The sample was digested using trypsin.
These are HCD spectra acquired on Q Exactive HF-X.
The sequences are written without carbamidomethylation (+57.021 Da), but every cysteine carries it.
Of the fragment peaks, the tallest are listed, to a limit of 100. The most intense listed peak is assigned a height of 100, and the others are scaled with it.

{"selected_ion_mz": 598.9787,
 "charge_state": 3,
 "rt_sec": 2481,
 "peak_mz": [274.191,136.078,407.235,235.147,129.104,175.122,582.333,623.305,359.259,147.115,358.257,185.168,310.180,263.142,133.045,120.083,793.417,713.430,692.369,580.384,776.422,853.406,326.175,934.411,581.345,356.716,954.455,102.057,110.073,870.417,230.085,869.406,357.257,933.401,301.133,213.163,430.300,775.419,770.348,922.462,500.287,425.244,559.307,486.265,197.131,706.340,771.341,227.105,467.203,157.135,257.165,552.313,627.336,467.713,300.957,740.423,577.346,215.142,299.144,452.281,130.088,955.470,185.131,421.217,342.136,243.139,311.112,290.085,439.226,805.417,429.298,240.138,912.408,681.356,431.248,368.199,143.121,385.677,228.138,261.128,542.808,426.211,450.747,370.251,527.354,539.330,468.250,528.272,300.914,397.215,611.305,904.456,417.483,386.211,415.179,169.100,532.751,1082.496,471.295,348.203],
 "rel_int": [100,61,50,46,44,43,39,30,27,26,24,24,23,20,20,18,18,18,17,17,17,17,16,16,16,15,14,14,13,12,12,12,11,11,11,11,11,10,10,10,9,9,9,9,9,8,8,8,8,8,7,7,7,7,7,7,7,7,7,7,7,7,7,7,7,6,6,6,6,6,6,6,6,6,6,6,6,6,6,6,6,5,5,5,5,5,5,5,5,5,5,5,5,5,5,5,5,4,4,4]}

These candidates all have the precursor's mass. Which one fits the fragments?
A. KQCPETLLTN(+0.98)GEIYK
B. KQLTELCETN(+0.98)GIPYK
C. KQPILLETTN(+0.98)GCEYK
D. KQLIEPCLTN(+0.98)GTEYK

Answer: B
Looking at matched b and y ions, we get 4 for A, 13 for B, 5 for C and 6 for D.

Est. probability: 99%
Fragment annotation:
E immonium	102.057
b2-H2O++	120.083
y1-H2O	129.104
y1-NH3	130.088
C(cam) immonium	133.045
Y immonium	136.078
y1	147.115
b2-NH3	240.138
b2	257.165
y2	310.180
b3	370.251
y7++	397.215
y3	407.235
b4	471.295
y9-H2O++	532.751
y5	577.346
b5-H2O	582.333
y6	692.369
b6	713.430
y7-H2O	775.419
y7	793.417
y8-H2O	904.456
y8	922.462
y9	1082.496